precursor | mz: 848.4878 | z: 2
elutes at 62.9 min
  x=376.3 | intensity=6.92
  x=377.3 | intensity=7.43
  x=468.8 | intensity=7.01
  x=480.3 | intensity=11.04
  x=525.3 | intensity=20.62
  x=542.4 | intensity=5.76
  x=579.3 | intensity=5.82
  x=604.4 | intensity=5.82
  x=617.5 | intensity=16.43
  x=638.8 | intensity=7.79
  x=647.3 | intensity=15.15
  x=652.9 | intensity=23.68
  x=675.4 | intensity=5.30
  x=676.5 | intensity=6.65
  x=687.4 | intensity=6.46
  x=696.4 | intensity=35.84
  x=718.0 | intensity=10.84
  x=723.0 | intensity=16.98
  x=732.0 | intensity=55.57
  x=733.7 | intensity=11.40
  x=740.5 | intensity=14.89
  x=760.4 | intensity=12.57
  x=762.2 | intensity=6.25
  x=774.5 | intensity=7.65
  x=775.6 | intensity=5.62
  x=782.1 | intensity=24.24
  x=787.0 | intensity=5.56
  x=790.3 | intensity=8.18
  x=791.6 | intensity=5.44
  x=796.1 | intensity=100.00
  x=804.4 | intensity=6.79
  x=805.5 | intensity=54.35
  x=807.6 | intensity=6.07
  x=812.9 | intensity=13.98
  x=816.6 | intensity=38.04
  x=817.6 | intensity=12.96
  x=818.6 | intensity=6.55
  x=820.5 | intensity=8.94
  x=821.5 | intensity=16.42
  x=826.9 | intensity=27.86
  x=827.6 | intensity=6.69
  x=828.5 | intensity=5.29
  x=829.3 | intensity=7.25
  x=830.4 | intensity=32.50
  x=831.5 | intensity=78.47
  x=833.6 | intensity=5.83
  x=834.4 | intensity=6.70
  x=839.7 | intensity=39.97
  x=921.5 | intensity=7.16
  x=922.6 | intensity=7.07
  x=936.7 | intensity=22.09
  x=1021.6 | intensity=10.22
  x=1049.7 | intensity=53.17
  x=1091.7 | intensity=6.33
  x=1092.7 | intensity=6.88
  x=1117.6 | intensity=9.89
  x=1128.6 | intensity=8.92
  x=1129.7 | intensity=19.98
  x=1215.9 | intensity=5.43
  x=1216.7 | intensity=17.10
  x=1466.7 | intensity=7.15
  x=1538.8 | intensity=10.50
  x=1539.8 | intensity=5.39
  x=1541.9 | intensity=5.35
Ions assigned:
y7	647.3
y8	760.4
y9	1117.6
y10	1216.7
b2	480.3
b3	579.3
b4	936.7
b5	1049.7
b7 2+	617.5
b8 2+	652.9
b9 2+	696.4
b10 2+	732.0
b11 2+	796.1
b6-NH3	1129.7
a5	1021.6
p-H2O 2+	839.7
Suggested sequence: [TMT6plex]-SYVK[TMT6plex]LPSASAQS
Confidence: 99%
Modified residues: a TMT 6/10/11-plex tag on the N-terminus and a TMT 6/10/11-plex tag on K4; Formula: C70[13C]8H128N16[15N]2O23; Calculated mass: 1694.9609 Da; Bonds covered: 9 of 11; Protein match: Large ribosomal subunit protein uL2m (MRPL2, Q5T653); Protein positions: 294-305; Precursor neutral mass: 1694.961 Da; Residues the ladder does not order: S1-Y2, P6-S7

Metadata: This one is from Homo sapiens. The sample: fraction: 17. Proteins were cut into peptides with trypsin. Spectra were recorded on Orbitrap Fusion Lumos using CID fragmentation. Fragment m/z values are accurate only to about 0.5.